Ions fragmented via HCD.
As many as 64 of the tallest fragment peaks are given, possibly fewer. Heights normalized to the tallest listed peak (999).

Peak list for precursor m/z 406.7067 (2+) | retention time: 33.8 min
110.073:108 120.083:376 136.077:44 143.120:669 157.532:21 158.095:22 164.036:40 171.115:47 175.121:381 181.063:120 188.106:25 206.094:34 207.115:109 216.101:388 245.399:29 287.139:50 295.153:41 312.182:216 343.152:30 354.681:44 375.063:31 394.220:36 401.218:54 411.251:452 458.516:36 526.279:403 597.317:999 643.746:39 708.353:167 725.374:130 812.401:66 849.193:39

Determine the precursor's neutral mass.
The m/z less the proton mass (1.00728), all multiplied by 2, is 811.399 Da.

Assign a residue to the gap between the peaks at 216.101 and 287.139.
Delta = 71.038; match: alanine (A) (residue mass 71.037).

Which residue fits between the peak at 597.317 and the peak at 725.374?
The spacing of 128.057 matches glutamine (Q), whose residue mass is 128.059.

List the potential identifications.
SQADVHR, 0.99

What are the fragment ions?
110.073 immonium H, 158.095 y_1-NH3+, 175.121 y_1+, 188.106 a_2+, 216.101 b_2+, 287.139 b_3+, 295.153 y_2-NH3+, 312.182 y_2+, 354.681 y_6-NH3++, 394.220 y_3-NH3+, 411.251 y_3+, 526.279 y_4+, 597.317 y_5+, 708.353 y_6-NH3+, 725.374 y_6+

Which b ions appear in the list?
b2 and b3.

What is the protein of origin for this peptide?
Proto-oncogene c-Rel (REL, Q04864), residues 232 to 238 (shared; other genes: 2).

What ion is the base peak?
m/z 597.317 is y_5+: the last 5 residues (ADVHR), charge 1+.